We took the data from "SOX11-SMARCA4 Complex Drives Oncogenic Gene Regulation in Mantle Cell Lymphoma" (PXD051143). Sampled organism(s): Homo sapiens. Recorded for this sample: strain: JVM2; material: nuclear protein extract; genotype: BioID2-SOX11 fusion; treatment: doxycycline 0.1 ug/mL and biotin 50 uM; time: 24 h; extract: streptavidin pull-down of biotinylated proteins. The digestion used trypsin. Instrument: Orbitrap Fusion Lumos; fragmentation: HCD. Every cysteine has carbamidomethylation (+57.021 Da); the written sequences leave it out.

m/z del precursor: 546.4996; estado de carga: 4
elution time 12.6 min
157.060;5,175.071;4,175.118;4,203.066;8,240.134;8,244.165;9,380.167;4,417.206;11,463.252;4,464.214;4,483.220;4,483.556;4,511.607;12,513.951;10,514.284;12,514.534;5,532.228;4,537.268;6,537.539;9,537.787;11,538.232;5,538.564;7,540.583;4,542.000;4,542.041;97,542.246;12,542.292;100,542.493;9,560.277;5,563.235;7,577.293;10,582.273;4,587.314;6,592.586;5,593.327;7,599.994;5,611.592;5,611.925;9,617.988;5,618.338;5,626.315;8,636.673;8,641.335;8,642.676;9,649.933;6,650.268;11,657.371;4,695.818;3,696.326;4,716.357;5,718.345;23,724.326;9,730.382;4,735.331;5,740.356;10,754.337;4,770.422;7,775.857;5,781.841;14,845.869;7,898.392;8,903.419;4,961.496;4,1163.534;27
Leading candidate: HNQLQDGHEREYINCNR
Est. probability: 90%
Mods: only the fixed ones | Molecular formula: C88H135N33O31S | Precursor error: -1.4 ppm | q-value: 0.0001 | Protein: SWI/SNF-related matrix-associated actin-dependent regulator of chromatin subfamily D member 2 (SMARCD2, Q92925) | Species: Homo sapiens | Precursor neutral mass: 2181.969 Da
Ions assigned:
157.060;5 ?,175.071;4 ?,175.118;4 y1,203.066;8 ?,240.134;8 ?,244.165;9 ?,380.167;4 b3,417.206;11 ?,463.252;4 ?,464.214;4 y10+++,483.220;4 y11+++,483.556;4 y11+++ iso1,511.607;12 ?,513.951;10 ?,514.284;12 ?,514.534;5 ?,532.228;4 ?,537.268;6 ?,537.539;9 ?,537.787;11 ?,538.232;5 ?,538.564;7 ?,540.583;4 ?,542.000;4 prec-H2O++++,542.041;97 ?,542.246;12 prec-NH3++++,542.292;100 ?,542.493;9 prec-NH3++++ iso1,560.277;5 ?,563.235;7 y4,577.293;10 ?,582.273;4 ?,587.314;6 ?,592.586;5 ?,593.327;7 ?,599.994;5 ?,611.592;5 ?,611.925;9 ?,617.988;5 ?,618.338;5 ?,626.315;8 ?,636.673;8 ?,641.335;8 ?,642.676;9 ?,649.933;6 ?,650.268;11 ?,657.371;4 ?,695.818;3 y10++,696.326;4 y10++ iso1,716.357;5 ?,718.345;23 ?,724.326;9 y11++,730.382;4 ?,735.331;5 ?,740.356;10 ?,754.337;4 b12++,770.422;7 ?,775.857;5 ?,781.841;14 y12++,845.869;7 y13++,898.392;8 ?,903.419;4 ?,961.496;4 ?,1163.534;27 ?
Likely also present: SDSGKPYYYNSQTK (3+, m/z 546.59): 203.066 [b2], 463.252 [y4], 577.293 [y5], 735.331 [b7], 740.356 [y6], 898.392 [b8], 903.419 [y7], 1163.534 [y9]